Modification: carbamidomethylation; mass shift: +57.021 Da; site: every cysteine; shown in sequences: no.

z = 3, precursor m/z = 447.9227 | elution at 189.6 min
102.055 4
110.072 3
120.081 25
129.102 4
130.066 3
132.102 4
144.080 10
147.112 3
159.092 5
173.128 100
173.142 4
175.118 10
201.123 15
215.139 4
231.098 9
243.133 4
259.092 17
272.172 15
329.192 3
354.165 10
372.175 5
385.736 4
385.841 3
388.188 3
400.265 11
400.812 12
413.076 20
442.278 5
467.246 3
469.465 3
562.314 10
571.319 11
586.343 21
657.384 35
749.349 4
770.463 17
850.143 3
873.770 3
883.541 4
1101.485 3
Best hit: SLEELLAWKPR
Confidence: 0.99
Chemical formula: C62H100N16O17; Theoretical neutral mass: 1340.7452 Da; Intensity explained: 74%; From protein: Cytosolic endo-beta-N-acetylglucosaminidase (ENGASE, Q8NFI3); Location: 89-99; Protein's organism: Homo sapiens; Measured neutral mass: 1340.746 Da
What each peak is: 102.055 = Imm-E, 159.092 = Imm-W, 173.128 = a2, 175.118 = y1, 201.123 = b2, 215.139 = internal LE-CO, 231.098 = internal EE-CO, 243.133 = internal LE, 259.092 = internal EE, 272.172 = y2, 329.192 = y5^2+, 354.165 = internal LEE-H2O, 372.175 = internal LEE, 385.736 = y6^2+, 400.265 = y3, 442.278 = y7^2+, 562.314 = y9-H2O^2+, 571.319 = y9^2+, 586.343 = y4, 657.384 = y5, 770.463 = y6, 883.541 = y7

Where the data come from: The sample analysed here came from Homo sapiens. Conditions of this sample: material: peripheral blood mononuclear cell nuclear extract; treatment: none (nuclear proteome); extract: nuclear extract, FASP digest; method: label-free, SAX fractionation; fraction: SAX pH 6. Fragmentation method: HCD.